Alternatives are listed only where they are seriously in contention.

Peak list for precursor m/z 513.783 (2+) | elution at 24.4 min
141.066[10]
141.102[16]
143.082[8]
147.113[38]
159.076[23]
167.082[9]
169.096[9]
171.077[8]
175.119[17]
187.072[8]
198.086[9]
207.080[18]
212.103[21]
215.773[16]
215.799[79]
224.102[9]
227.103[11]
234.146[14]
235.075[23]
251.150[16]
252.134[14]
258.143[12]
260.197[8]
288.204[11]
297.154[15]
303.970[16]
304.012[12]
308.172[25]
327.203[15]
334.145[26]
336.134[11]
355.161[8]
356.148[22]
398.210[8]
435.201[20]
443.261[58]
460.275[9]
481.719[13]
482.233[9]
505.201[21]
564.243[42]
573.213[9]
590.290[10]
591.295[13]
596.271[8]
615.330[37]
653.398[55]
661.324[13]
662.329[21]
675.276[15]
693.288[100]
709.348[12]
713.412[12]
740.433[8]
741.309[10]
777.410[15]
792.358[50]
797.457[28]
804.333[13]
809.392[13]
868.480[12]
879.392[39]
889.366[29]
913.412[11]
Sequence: ASAGSPLPAQK 99%
Protein match: Tuberin (TSC2, A0A3Q1MMP5)
Organism: Bos taurus
Residues whose order the peaks leave open: A1-S2, P6-L7, P8-Q10
Fragment assignments:
147.11	y1 +K
443.26	y4 +PAQ
653.40	y6 +PL
327.20	y6(2+)
740.43	y7 +S
797.46	y8 +G
868.48	y9 +A
159.08	b2 +AS
258.14	y2-NH3
141.07	b2-H2O
212.10	b3-H2O
297.15	int. PAQ

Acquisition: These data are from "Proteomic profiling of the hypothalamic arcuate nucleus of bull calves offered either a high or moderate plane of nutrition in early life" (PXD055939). The analysed material came from Bos taurus. Recorded for this sample: material: hypothalamic arcuate nucleus. Enzyme used for proteolysis: trypsin. The fragmentation method was HCD, and the measurements were made on Q Exactive HF.